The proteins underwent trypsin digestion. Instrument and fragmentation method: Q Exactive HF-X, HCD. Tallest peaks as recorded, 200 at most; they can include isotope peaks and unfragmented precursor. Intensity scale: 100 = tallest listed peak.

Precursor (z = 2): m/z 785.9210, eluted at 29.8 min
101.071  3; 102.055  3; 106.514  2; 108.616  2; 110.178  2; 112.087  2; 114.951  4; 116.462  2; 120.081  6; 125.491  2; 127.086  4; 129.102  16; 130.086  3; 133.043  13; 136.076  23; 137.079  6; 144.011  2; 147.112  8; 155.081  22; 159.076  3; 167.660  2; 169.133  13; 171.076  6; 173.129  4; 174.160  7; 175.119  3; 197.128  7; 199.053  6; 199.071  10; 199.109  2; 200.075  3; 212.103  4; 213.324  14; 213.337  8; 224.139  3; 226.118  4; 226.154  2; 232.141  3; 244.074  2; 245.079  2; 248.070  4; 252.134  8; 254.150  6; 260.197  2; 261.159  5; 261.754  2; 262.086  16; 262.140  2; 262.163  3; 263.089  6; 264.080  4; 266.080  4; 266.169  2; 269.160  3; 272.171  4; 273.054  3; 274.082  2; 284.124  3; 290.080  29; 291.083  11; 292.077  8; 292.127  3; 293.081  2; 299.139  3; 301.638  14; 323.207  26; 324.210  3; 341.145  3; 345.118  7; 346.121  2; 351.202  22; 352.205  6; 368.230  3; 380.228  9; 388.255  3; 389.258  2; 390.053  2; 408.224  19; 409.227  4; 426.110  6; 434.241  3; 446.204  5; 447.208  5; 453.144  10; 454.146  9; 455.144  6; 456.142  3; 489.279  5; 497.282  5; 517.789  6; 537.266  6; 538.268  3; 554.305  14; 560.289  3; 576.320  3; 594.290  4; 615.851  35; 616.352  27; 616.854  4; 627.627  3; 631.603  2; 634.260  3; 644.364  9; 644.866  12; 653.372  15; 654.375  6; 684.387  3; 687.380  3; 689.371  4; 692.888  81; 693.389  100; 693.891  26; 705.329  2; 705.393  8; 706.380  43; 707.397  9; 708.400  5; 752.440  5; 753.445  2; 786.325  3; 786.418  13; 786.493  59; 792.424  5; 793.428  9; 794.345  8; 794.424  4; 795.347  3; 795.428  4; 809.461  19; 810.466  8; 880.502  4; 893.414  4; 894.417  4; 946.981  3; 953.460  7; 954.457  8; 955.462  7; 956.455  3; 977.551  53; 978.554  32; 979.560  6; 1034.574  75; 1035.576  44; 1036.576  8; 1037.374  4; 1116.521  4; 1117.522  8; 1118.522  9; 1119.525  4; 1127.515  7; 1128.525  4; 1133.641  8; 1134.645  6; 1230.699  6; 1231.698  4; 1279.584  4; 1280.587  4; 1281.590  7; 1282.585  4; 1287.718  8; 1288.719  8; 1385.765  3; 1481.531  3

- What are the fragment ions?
  175.119 is y(1) +R, 272.171 is y(2) +P, 497.282 is y(5) +PAG, 554.305 is y(6) +G, 653.372 is y(7) +V, 752.440 is y(8) +V, 809.461 is y(9) +G, 880.502 is y(10) +A, 977.551 is y(11) +P, 489.279 is y(11)++, 1034.574 is y(12) +G, 517.789 is y(12)++, 1133.641 is y(13) +V, 1230.699 is y(14) +P, 615.851 is y(14)++, 1287.718 is y(15) +G, 644.364 is y(15)++, 692.888 is y(16)++ +P, 284.124 is b(3) +GEP, 341.145 is b(4) +G, 537.266 is b(6) +PV, 594.290 is b(7) +G, 159.076 is a(2), 226.118 is internal-GPA, 252.134 is internal-PGP, 254.150 is internal-GPV, 351.202 is internal-PGPV, 408.224 is internal-PGPVG, 102.055 is immonium E, 112.087 is immonium R-NH3, 352.205 is internal-PGPV M+1, 409.227 is internal-PGPVG M+1, 538.268 is b(6) M+1, 616.352 is y(14)++ M+1, 616.854 is y(14)++ M+2, 644.866 is y(15)++ M+1, 654.375 is y(7) M+1, 693.389 is y(16)++ M+1, 693.891 is y(16)++ M+2, 753.445 is y(8) M+1, 810.466 is y(9) M+1, 978.554 is y(11) M+1, 979.560 is y(11) M+2, 1035.576 is y(12) M+1, 1036.576 is y(12) M+2, 1134.645 is y(13) M+1, 1231.698 is y(14) M+1, 1288.719 is y(15) M+1

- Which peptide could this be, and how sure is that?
  GEPGPVGPAGVVGPAGPR (99%)

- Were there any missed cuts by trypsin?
  Zero missed sites.

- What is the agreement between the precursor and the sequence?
  The m/z calculates to 785.9204, so the error is +0.7 ppm.